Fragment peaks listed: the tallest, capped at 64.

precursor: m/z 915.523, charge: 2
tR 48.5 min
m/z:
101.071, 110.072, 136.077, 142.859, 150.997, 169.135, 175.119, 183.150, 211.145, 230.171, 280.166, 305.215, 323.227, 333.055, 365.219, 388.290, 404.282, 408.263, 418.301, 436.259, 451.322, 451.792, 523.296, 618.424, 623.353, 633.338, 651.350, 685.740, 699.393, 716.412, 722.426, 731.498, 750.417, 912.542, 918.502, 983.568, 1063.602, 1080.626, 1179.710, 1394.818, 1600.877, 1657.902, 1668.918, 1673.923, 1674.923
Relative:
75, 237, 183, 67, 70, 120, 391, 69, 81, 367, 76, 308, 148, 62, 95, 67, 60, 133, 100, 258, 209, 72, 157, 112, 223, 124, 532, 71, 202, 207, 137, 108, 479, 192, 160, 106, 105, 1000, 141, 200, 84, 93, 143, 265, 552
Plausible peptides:
1. (+304.21)-MSQVPAPVPLMSLR - secure
PTMs: a TMTpro tag on the N-terminus
Calculated monoisotopic mass: 1829.0228 Da
Cleavages seen: 8 of 13
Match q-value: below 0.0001
Protein's organism: Mus musculus
Interpreted peaks: 101.071: imm(Q); 175.119: y1; 183.150: PL-CO internal; 211.145: PL internal; 305.215: tag ion; 365.219: VPAP internal; 408.263: a1; 436.259: b1; 523.296: b2; 623.353: a3; 633.338: b3-H2O; 651.350: b3; 699.393: y6-NH3; 716.412: y6; 722.426: a4; 750.417: b4; 912.542: y8; 918.502: b6; 983.568: y9; 1063.602: y10-NH3; 1080.626: y10; 1179.710: y11

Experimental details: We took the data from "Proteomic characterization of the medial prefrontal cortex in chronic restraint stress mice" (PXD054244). The sample was prepared from Mus musculus. The proteins underwent trypsin digestion. Acquired on Orbitrap Fusion Lumos.